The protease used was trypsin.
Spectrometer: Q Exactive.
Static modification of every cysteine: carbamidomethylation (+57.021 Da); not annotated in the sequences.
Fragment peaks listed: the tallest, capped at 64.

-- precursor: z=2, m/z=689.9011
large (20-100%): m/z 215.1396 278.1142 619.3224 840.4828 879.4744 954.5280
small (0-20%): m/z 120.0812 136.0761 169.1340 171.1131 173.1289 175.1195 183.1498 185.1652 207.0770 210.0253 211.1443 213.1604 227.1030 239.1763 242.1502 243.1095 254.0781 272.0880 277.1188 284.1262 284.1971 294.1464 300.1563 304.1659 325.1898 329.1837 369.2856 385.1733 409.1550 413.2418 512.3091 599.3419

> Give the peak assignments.
171.1131 [internal-VA] | 183.1498 [internal-PL-CO] | 185.1652 [a2] | 211.1443 [internal-PL] | 213.1604 [b2] | 215.1396 [y2] | 242.1502 [internal-LQ] | 243.1095 [internal-QN] | 284.1971 [b3] | 300.1563 [internal-VAE] | 325.1898 [internal-NPL] | 329.1837 [internal-SLQ] | 413.2418 [b4] | 512.3091 [b5] | 599.3419 [b6] | 840.4828 [b8] | 954.5280 [b9]

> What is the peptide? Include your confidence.
1) LVAEVSLQNPLPV - 0.99

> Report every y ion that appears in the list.
y2.

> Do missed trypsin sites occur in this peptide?
It has none.

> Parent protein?
Protein-glutamine gamma-glutamyltransferase 2 (TGM2, P21980), residues 603 to 615.